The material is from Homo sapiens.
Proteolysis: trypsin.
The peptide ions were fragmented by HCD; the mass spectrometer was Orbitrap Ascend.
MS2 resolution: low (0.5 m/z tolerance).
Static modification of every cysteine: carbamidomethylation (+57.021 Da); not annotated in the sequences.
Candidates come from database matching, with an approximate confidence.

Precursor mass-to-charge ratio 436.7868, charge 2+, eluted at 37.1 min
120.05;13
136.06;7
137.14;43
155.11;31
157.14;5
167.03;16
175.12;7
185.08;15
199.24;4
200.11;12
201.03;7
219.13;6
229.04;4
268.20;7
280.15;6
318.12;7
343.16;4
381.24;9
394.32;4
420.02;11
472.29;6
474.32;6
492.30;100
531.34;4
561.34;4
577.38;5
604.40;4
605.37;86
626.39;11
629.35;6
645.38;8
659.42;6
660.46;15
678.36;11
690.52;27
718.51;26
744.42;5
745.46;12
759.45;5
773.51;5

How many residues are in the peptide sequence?
7 residues long.

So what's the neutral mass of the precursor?
Neutral mass = 2 × (m/z − 1.00728) = 871.559 Da.

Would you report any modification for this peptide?
Yes, the peptide has a heavy SILAC label on R1 and a heavy SILAC label on K7.

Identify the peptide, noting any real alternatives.
R[+10.0083]LPDLIK[+8.0142] [99%]

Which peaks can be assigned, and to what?
492.30 is b4, 605.37 is b5, 137.14 is y1-H2O, 155.11 is y1, 690.52 is a6, 718.51 is b6, 381.24 is y3, 268.20 is y2, 474.32 is b4-H2O, 280.15 is b2, 577.38 is a5

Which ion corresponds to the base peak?
m/z 492.30 is due to b4, that is, the first 4 residues (RLPD), charge 1+.